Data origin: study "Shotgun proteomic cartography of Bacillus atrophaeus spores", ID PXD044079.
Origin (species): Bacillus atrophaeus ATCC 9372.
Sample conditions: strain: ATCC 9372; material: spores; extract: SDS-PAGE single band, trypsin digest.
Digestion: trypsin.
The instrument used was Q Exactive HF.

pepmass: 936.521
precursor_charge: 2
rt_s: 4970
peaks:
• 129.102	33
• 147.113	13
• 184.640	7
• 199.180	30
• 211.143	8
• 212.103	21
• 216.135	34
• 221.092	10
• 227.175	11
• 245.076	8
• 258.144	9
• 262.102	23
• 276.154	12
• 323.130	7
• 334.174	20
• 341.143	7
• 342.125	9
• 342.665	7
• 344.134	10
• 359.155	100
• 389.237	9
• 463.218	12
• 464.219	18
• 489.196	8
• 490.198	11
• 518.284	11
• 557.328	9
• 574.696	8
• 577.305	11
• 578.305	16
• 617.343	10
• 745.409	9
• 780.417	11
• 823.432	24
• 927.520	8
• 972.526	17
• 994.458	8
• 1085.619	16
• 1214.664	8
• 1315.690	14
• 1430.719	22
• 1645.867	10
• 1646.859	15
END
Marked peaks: y1 +K at 147.113, y2 +E at 276.154, y3 +I at 389.237, y4 +E at 518.284, y5 +V at 617.343, y6 +Q at 745.409, y8 +NL at 972.526, y9 +L at 1085.619, y10 +E at 1214.664, y11 +T at 1315.690, y12 +D at 1430.719, y14 +SK at 1645.867, y14^2+ at 823.432, b2 +LI at 227.175, b5 +SKD at 557.328, y1-H2O at 129.102, y2-H2O at 258.144, a2 at 199.180, precursor-H2O^2+ at 927.520, y14 13C at 1646.859
Peptide call: LISKDTELNLQVEIEK
Estimated probability: 0.99
Could also be: none
Calculated mass: 1871.0252 Da
Share of listed intensity explained: 44%
Bonds covered: 12 of 15
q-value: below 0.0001
Measured neutral mass: 1871.027 Da
Residues the ladder does not order: S3-K4, N9-L10